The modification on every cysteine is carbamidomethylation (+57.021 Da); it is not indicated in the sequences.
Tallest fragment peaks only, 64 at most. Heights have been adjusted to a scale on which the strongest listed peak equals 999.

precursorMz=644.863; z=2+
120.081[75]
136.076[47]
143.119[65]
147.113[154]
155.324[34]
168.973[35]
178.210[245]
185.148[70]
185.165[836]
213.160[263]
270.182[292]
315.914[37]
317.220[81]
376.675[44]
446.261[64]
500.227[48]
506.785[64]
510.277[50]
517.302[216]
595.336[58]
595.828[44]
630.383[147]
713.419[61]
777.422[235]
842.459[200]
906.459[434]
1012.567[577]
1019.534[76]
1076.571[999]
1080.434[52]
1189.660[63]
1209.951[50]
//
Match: VLGLEM[Oxidation]IAEAVK
Match confidence: very strong, 99%
Molecular formula: C57H101N13O18S
Bond coverage: 10 of 11
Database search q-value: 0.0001
Observed mass: 1287.711 Da
Order not fixed by the main ion series: A10-V11
Peak annotations: 147.11: y1, 185.17: a2, 213.16: b2, 270.18: b3, 317.22: y3, 446.26: y4, 510.28: y9^2, 517.30: y5, 595.34: y11^2, 630.38: y6, 713.42: y7-64, 777.42: y7, 842.46: y8-64, 906.46: y8, 1012.57: y10-64, 1019.53: y9, 1076.57: y10, 1189.66: y11

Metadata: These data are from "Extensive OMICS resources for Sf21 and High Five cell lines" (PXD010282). Species listed for the study: Spodoptera frugiperda and Trichoplusia ni. Sample details: strain: High Five; material: cells; extract: tryptic peptides, high pH reversed-phase prefractionated; method: MaxQuant Andromeda peak list, HCD FTMS. Proteins were digested with trypsin. The peak lists were processed by MaxQuant, which moves fragments of known charge to their 1+ m/z.